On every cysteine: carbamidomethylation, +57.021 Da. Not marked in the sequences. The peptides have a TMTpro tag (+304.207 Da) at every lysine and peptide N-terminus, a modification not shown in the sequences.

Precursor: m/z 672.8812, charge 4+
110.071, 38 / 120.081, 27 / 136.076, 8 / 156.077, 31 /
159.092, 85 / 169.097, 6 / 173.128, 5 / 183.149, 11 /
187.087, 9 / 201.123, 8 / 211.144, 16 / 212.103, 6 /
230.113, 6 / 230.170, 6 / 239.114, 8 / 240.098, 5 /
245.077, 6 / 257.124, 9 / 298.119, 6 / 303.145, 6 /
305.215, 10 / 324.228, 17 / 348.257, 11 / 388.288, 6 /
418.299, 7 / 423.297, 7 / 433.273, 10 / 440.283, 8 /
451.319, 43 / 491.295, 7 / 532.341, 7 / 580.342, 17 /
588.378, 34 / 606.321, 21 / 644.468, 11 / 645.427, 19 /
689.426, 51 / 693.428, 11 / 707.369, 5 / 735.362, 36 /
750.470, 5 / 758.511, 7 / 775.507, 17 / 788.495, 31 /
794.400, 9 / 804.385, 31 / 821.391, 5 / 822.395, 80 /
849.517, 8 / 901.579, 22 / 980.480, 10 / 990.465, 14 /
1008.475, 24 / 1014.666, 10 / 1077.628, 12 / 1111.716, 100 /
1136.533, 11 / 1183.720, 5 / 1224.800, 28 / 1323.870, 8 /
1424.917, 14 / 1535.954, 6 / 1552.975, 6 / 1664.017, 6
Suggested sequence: WDESWQQTVLPLLVTHK
Chance of being right: 99%
Modifications: only the fixed ones
Molecular formula: C113[13C]14H196N26[15N]4O33
Intensity explained: 76%
Cleavages seen: 16 of 16
Protein: Chitobiosyldiphosphodolichol beta-mannosyltransferase (Alg1, D4A5S6)
Residues: 449-465
Taxon: Rattus norvegicus
Stretches of unproven order: none
Peak identities: {"451.32": "y1 +K", "588.38": "y2 +H", "689.43": "y3 +T", "788.50": "y4 +V", "901.58": "y5 +L", "1014.67": "y6 +L", "1111.72": "y7 +P", "1224.80": "y8 +L", "1323.87": "y9 +V", "1424.92": "y10 +T", "1552.98": "y11 +Q", "491.30": "b1 +W", "606.32": "b2 +D", "735.36": "b3 +E", "822.40": "b4 +S", "1008.48": "b5 +W", "1136.53": "b6 +Q", "1535.95": "y11-NH3", "1664.02": "y12-NH3", "804.39": "b4-H2O", "990.47": "b5-H2O", "707.37": "a3", "794.40": "a4", "980.48": "a5", "173.13": "int TV-CO", "183.15": "int LP-CO", "201.12": "int TV", "211.14": "int LP", "212.10": "int QT-H2O", "230.11": "int QT", "239.11": "int TH", "245.08": "int DE", "257.12": "int QQ", "324.23": "int LPL", "423.30": "int VLPL", "110.07": "immonium H", "159.09": "immonium W", "305.22": "whole tag"}

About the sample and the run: organism=Rattus norvegicus. Recorded for this sample: material: hippocampus; time: aged (70 weeks old at start); tmt mix: ethanol gavage and water gavage rats; fraction: 5. Proteolysis was carried out with trypsin. Instrument = Q Exactive HF.